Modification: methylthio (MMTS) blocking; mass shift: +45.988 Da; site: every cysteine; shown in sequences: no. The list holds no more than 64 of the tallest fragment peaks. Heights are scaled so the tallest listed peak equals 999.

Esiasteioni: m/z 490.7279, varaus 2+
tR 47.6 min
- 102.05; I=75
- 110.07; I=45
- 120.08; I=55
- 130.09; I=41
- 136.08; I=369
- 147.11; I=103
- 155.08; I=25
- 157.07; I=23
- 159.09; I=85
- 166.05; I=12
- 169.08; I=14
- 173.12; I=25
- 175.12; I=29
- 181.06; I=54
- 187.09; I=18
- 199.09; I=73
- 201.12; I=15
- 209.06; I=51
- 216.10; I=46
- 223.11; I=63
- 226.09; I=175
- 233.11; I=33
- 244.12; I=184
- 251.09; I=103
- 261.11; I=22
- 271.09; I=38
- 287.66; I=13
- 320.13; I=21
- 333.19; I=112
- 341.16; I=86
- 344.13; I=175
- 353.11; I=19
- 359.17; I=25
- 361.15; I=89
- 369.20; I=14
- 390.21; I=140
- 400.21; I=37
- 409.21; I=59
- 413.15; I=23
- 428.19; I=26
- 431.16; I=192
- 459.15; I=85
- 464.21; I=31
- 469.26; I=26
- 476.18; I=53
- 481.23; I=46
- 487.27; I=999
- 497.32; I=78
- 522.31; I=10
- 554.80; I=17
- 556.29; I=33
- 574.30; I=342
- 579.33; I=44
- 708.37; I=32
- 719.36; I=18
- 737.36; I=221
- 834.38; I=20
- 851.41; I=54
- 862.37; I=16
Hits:
1. ENYSPGWK, 99%
Formula: C45H61N11O14; Theoretical neutral mass: 979.4399 Da; Error: +1.3 ppm; Matched intensity: 59%; Bond coverage: 6 of 7; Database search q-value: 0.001; Observed mass: 979.441 Da
Peak assignments: 102.05 is a1 | 130.09 is y1-NH3 | 136.08 is immonium Y | 147.11 is y1 | 159.09 is immonium W | 216.10 is a2 | 226.09 is b2-H2O | 287.66 is y5^2+ | 333.19 is y2 | 341.16 is internal-PGW | 428.19 is internal-SPGW | 469.26 is y4-H2O | 476.18 is b4-H2O | 487.27 is y4 | 556.29 is y5-H2O | 574.30 is y5 | 719.36 is y6-H2O | 737.36 is y6 | 834.38 is y7-NH3 | 851.41 is y7

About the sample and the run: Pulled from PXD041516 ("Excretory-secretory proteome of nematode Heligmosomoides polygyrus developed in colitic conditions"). The sample under study is from Heligmosomoides polygyrus bakeri. L4 larvae collected 6 days post infection, cultured in vitro by sex; excretory-secretory proteins trypsin digested; LC-MS/MS on LTQ Orbitrap Elite (HCD); Mascot search against NCBInr Nematoda. Recorded for this sample: material: excretory-secretory products; time: L4 stage (6 days post infection). The enzyme used for digestion was trypsin. Source instrument: LTQ Orbitrap Elite.